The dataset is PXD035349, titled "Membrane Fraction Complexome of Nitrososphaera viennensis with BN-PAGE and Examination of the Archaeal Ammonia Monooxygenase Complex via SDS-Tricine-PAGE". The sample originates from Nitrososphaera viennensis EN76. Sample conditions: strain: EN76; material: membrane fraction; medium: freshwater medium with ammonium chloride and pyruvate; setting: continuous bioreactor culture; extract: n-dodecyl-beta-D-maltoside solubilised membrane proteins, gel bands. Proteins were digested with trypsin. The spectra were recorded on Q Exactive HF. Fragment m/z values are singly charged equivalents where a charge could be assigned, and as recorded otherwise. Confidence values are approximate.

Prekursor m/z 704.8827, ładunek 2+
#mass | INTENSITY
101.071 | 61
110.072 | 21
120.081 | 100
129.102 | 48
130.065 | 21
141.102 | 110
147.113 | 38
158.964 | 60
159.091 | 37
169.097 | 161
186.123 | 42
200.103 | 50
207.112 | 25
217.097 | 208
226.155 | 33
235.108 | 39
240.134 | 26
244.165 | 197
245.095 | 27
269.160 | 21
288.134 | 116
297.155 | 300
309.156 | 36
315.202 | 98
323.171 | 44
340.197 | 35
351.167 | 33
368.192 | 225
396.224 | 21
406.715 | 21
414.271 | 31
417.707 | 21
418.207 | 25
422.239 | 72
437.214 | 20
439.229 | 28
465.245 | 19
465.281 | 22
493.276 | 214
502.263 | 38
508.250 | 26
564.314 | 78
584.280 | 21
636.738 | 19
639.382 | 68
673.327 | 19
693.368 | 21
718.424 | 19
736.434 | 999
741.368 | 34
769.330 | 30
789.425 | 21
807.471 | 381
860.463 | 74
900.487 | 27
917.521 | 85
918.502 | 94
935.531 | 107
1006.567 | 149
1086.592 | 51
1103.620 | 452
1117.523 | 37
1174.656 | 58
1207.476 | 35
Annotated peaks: 736.434 -> y7, 1103.620 -> y11, 807.471 -> y8, 297.155 -> int. PAQ, 368.192 -> int. APAQ, 493.276 -> int. PPQVA, 217.097 -> b2-H2O, 244.165 -> y2, 169.097 -> int. AP, 1006.567 -> y10, 288.134 -> b3-H2O, 141.102 -> int. AP-CO, 935.531 -> y9, 120.081 -> immonium F, 315.202 -> y3, 918.502 -> y9-NH3, 422.239 -> int. PPQV, 639.382 -> y6, 101.071 -> immonium Q, 1174.656 -> y12, 1086.592 -> y11-NH3, 200.103 -> int. AQ, 129.102 -> y1-H2O, 323.171 -> int. PPQ, 235.108 -> b2, 147.113 -> y1, 226.155 -> y2-H2O, 414.271 -> y4, 240.134 -> int. APA, 207.112 -> a2, 584.280 -> b6-H2O, 396.224 -> int. PQVA, 673.327 -> b7, 465.245 -> int. PAQAP
Proposed sequence: FSAPAQAPPQVAPK
Chance of being right: 99%
Precursor mass error: -0.1 ppm
Backbone bonds with an ion: 11 of 13
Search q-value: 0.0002
From protein: Zinc-ribbon domain-containing protein (NVIE_024670, A0A060HTD4)
Position in protein: 107-120
Neutral mass: 1407.751 Da
Stretches of unproven order: F1-S2, P9-Q10